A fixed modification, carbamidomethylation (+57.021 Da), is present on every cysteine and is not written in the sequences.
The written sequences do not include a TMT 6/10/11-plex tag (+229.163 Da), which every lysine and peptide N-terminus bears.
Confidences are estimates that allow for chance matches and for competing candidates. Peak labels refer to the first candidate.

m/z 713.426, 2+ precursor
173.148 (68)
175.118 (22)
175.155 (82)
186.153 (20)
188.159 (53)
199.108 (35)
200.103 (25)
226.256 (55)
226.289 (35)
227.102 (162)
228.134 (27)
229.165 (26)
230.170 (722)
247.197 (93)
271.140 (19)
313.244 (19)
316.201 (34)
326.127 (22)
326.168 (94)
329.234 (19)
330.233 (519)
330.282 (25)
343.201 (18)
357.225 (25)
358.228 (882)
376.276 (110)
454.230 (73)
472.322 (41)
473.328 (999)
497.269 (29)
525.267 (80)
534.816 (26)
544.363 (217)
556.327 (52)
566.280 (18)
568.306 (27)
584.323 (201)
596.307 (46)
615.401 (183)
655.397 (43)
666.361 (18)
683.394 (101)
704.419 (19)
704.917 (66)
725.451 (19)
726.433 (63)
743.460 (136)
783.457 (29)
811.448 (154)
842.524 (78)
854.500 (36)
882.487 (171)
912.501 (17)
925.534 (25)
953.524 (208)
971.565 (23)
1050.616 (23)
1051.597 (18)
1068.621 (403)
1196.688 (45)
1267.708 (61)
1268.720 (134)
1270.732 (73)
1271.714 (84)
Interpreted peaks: 376.28 -> y1+ | 473.33 -> y2+ | 544.36 -> y3+ | 615.40 -> y4+ | 743.46 -> y5+ | 842.52 -> y6+ | 971.57 -> y7+ | 1068.62 -> y8+ | 534.82 -> y8++ | 358.23 -> b1+ | 584.32 -> b3+ | 683.39 -> b4+ | 811.45 -> b5+ | 882.49 -> b6+ | 953.52 -> b7+ | 726.43 -> y5-NH3+ | 1050.62 -> y8-H2O+ | 1051.60 -> y8-NH3+ | 666.36 -> b4-NH3+ | 330.23 -> a1+ | 556.33 -> a3+ | 655.40 -> a4+ | 783.46 -> a5+ | 925.53 -> a7+ | 704.42 -> p-H2O++ | 704.92 -> p-NH3++ | 199.11 -> int. PE-CO | 200.10 -> int. QA | 227.10 -> int. PE | 228.13 -> int. VQ | 271.14 -> int. QAA | 326.17 -> int. PEV | 454.23 -> int. PEVQ | 525.27 -> int. PEVQA | 596.31 -> int. PEVQAA | 230.17 -> intact tag
Peptide: QPEVQAAPK
Probability correct: 99%
Alternative assignments: none in contention
Molecular formula: C58[13C]8H110N14[15N]2O18
Explained intensity: 83%
Backbone bonds with an ion: 8 of 8
Protein: Coiled-coil domain-containing protein 137 (CCDC137, Q6PK04)
Protein positions: 147-155
Neutral mass: 1424.837 Da
Residues whose order the peaks leave open: none

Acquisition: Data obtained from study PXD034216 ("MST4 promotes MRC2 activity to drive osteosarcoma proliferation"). The sample was prepared from Homo sapiens. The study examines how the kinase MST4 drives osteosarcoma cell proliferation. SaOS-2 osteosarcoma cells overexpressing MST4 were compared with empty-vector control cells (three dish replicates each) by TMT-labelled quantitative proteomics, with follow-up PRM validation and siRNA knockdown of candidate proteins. Recorded for this sample: strain: SaOS-2; material: osteosarcoma cells; tmt mix: MST4 overexpression and empty vector control, three replicates each. Proteins were digested with trypsin. Acquisition details: instrument Orbitrap Fusion, fragmentation HCD.